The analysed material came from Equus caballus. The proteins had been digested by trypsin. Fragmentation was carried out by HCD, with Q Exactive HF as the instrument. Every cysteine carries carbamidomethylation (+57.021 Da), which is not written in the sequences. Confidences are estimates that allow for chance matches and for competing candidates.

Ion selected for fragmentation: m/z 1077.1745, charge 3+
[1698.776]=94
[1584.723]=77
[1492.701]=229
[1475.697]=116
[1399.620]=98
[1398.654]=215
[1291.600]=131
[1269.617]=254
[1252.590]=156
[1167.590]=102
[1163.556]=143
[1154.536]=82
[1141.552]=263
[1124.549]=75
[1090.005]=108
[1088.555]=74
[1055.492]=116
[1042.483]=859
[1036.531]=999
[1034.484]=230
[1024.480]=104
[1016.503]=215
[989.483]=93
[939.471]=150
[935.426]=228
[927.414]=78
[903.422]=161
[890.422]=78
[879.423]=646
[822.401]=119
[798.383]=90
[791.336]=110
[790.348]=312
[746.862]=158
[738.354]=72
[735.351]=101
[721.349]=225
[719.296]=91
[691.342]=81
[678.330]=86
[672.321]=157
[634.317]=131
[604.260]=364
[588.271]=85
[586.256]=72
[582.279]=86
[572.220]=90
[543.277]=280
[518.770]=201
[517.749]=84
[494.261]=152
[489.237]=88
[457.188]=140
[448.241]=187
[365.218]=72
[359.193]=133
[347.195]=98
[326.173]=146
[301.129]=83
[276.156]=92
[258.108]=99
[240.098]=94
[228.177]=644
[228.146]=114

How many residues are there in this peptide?
Number of residues: 29.

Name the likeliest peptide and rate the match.
* NPVNYFAEVEQLAFDPNNMPPGIEPSPDK - near certain

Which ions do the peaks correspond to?
  359.193 y3
  543.277 y5
  672.321 y6
  939.471 y9
  1036.531 y10
  518.770 y10^2
  1167.590 y11
  1492.701 y14
  746.862 y14^2
  588.271 b5
  735.351 b6
  935.426 b8
  1034.484 b9
  1163.556 b10
  1291.600 b11
  1475.697 b13
  738.354 y14-NH3^2
  1090.005 y20-NH3^2
  1016.503 b9-H2O
  365.218 internal PPGI
  457.188 internal PNNM
  494.261 internal PPGIE

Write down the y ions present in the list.
y3, y5, y6, y9, y10, y11 and y14.

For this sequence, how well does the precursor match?
The expected m/z is 1077.1764, making the error -1.8 ppm.